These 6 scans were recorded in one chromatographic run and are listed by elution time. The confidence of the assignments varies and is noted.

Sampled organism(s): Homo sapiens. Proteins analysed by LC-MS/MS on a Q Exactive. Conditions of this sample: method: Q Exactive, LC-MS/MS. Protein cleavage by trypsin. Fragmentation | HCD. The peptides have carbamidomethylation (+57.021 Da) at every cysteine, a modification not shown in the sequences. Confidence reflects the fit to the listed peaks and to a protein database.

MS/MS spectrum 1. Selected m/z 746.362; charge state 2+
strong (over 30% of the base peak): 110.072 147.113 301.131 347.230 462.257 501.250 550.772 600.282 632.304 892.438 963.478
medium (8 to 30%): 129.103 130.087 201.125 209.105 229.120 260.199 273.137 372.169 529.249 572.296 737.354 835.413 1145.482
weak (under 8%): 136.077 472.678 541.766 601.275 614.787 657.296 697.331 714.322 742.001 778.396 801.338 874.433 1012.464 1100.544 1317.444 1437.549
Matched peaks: y1 +K at 147.113; y2 +I at 260.199; y3 +S at 347.230; y4 +N[Deamidated] at 462.257; y7 +STQ at 778.396; y8 +G at 835.413; y9 +G at 892.438; y10 +A at 963.478; y11 +H at 1100.544; y11^2 at 550.772; y12^2 +Y at 632.304; b2 +VE at 229.120; b4 +YH at 529.249; b5 +A at 600.282; b6 +G at 657.296; b7 +G at 714.322; b11 at 1145.482; y1-H2O at 129.103; y1-NH3 at 130.087; y5-H2O at 572.296; y9-H2O at 874.433; y11-H2O^2 at 541.766; b10-H2O at 1012.464; a2 at 201.125; a4 at 501.250; parent-H2O^2 at 737.354; int(HA) at 209.105; int(YH-CO) at 273.137; int(YH) at 301.131; int(YHA) at 372.169; immonium H at 110.072; immonium Y at 136.077
Putative peptide: VEYHAGGSTQN[Deamidated]SIK
Certainty: 0.99
Order not shown by the fragments: V1-E2, S8-Q10

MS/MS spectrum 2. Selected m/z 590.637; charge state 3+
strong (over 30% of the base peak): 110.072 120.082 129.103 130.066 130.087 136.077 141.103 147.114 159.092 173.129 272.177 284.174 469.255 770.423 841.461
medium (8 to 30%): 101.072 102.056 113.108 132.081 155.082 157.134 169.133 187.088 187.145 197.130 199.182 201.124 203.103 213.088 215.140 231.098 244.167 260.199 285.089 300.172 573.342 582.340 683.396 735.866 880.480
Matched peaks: y1 +K at 147.114; y2 +H at 284.174; y4 +GQ at 469.255; y5 +L at 582.340; y6 +T at 683.396; y7 +S at 770.423; y8 +A at 841.461; y14^2 at 735.866; b2 +IW at 300.172; y1-H2O at 129.103; y1-NH3 at 130.087; a2 at 272.177; int(TL-CO) at 187.145; int(TL-H2O) at 197.130; int(TE-CO) at 203.103; int(TE-H2O) at 213.088; int(TL) at 215.140; int(TE) at 231.098; immonium Q at 101.072; immonium E at 102.056; immonium H at 110.072; immonium W at 159.092
Putative peptide: IWTEN[Deamidated]GNLASTLGQHK
Certainty: 0.55
Runners-up: IWTEDGNLASTLGQHK (0.35); IWTENGN[Deamidated]LASTLGQHK (0.10)

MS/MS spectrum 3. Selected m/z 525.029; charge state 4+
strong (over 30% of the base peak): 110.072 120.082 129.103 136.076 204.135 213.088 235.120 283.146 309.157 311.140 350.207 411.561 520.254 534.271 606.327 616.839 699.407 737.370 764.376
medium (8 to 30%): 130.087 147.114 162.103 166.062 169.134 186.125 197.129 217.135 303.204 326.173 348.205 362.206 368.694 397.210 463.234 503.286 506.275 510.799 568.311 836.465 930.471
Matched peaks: y1 +K at 147.114; y2 +G at 204.135; y3 +V at 303.204; y5 +AE at 503.286; y7 +PV at 699.407; y7^2 at 350.207; y8 +H at 836.465; y10^2 +LA at 510.799; y11^2 +D at 568.311; y12^2 +P at 616.839; y12^3 at 411.561; b2 +PH at 235.120; b3 +I at 348.205; b4 +N[Deamidated] at 463.234; b5 +G at 520.254; b6^2 +P at 309.157; b7 +F at 764.376; y1-H2O at 129.103; y1-NH3 at 130.087; y2-H2O at 186.125; int(PV-CO) at 169.134; int(PV) at 197.129; int(PD) at 213.088; int(PDL) at 326.173; int(PDLA) at 397.210; int(PDLAH) at 534.271; immonium H at 110.072; immonium F at 120.082
Putative peptide: PHIN[Deamidated]GPFTPDLAHPVAEVGK
Certainty: 0.99
Order not shown by the fragments: P1-H2, L11-A12, P14-V15, A16-E17

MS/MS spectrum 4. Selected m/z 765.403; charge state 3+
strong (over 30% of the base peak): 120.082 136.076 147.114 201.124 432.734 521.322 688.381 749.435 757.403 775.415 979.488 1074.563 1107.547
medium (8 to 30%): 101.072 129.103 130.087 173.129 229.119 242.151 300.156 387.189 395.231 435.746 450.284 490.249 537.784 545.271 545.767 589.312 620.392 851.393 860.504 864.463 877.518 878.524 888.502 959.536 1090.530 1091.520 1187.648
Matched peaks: y1 +K at 147.114; y3 +FR at 450.284; y4 +A at 521.322; y5 +V at 620.392; y6 +E at 749.435; y7 +D at 864.463; y7^2 at 432.734; y8 +N[Deamidated] at 979.488; y8^2 at 490.249; y9 +Q at 1107.547; b5 at 589.312; b6 +V at 688.381; b7 +S at 775.415; b8 +L at 888.502; b9 +A at 959.536; b10 +D at 1074.563; b10^2 at 537.784; b11 +L at 1187.648; y1-H2O at 129.103; y1-NH3 at 130.087; y9-NH3 at 1090.530; y9-H2O^2 at 545.271; y9-NH3^2 at 545.767; b7-H2O at 757.403; b8-H2O^2 at 435.746; a8 at 860.504; int(SL-CO) at 173.129; int(SL) at 201.124; int(EV) at 229.119; int(LQ) at 242.151; int(LAD) at 300.156; int(SLAD) at 387.189; immonium Q at 101.072; immonium F at 120.082
Putative peptide: GRVFEVSLADLQN[Deamidated]DEVAFRK
Certainty: 0.99
Order not shown by the fragments: G1-E5, F18-R19

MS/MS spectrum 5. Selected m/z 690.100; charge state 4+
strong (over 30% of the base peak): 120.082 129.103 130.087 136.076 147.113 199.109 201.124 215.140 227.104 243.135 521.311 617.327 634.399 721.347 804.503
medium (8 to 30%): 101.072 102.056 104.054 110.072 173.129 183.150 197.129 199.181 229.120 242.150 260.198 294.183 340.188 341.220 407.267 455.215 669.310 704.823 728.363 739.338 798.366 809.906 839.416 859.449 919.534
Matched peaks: y1 +K at 147.113; y2 +I at 260.198; y3 +F at 407.267; y4 +N at 521.311; y5 +I at 634.399; y7 +GL at 804.503; y8 +N[Deamidated] at 919.534; y15^2 at 809.906; y16^2 +V at 859.449; b2 +IE at 243.135; b3 +P at 340.188; y1-H2O at 129.103; y1-NH3 at 130.087; a2 at 215.140; int(VT-CO) at 173.129; int(EP-CO) at 199.109; int(VT) at 201.124; int(EP) at 227.104; int(LD) at 229.120; int(LIN) at 341.220; int(PELD) at 455.215; immonium Q at 101.072; immonium E at 102.056; immonium H at 110.072; immonium F at 120.082
Putative peptide: IEPELDGSAQVTSHDASTN[Deamidated]GLINFIK
Certainty: 0.90
Order not shown by the fragments: I1-E2, E4-Q10, T12-T18, G20-L21

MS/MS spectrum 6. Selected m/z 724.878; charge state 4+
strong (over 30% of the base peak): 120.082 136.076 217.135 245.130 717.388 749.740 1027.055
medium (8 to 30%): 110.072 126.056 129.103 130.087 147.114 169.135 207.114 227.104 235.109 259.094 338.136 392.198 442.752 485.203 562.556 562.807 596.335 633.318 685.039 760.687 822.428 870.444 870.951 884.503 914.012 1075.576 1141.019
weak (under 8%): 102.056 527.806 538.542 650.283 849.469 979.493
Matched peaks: y7 at 884.503; y7^2 at 442.752; y9^2 +AV at 527.806; y10^2 +H at 596.335; y14^2 at 849.469; y15^2 +E at 914.012; y17^2 +PE at 1027.055; y17^3 at 685.039; y18^2 +P at 1075.576; y18^3 at 717.388; y19^3 +P at 749.740; b2 +EE at 259.094; b5 +PFF at 650.283; b3-H2O at 338.136; b4-H2O at 485.203; a1 at 102.056; int(PF-CO) at 217.135; int(EP) at 227.104; int(PF) at 245.130; int(PFF) at 392.198; immonium H at 110.072; immonium F at 120.082
Putative peptide: EEPFFPPPEEFVFIHAVPVEERVR
Certainty: 0.90
Order not shown by the fragments: P3-F5, P8-E9, F11-I14, A16-V17, P18-R24